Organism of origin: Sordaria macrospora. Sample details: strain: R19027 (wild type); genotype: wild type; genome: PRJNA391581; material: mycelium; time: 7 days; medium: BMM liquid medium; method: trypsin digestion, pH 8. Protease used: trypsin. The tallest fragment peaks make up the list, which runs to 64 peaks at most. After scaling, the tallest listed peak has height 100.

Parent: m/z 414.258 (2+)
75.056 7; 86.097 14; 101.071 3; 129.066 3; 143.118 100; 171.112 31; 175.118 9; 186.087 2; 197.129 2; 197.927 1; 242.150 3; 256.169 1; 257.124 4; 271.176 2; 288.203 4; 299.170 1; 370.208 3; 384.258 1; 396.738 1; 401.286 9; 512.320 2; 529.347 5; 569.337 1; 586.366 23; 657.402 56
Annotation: 175.12 is y1; 288.20 is y2; 401.29 is y3; 529.35 is y4; 586.37 is y5; 657.40 is y6; 171.11 is b2; 242.15 is b3; 299.17 is b4; 271.18 is y2-NH3; 384.26 is y3-NH3; 512.32 is y4-NH3; 569.34 is y5-NH3; 143.12 is a2; 129.07 is internal AG; 186.09 is internal GQ; 257.12 is internal AGQ; 370.21 is internal IAGQ; 86.10 is imm(L/I); 101.07 is imm(Q)
Rank 1: GIAGQLIR (99%)
PTMs: none
Formula: C36H66N12O10
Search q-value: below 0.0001
From protein: N-acetyltransferase domain-containing protein (SMACR_08179, A0A8S8ZNY6)
Observed mass: 826.501 Da
Order not shown by the fragments: G1-I2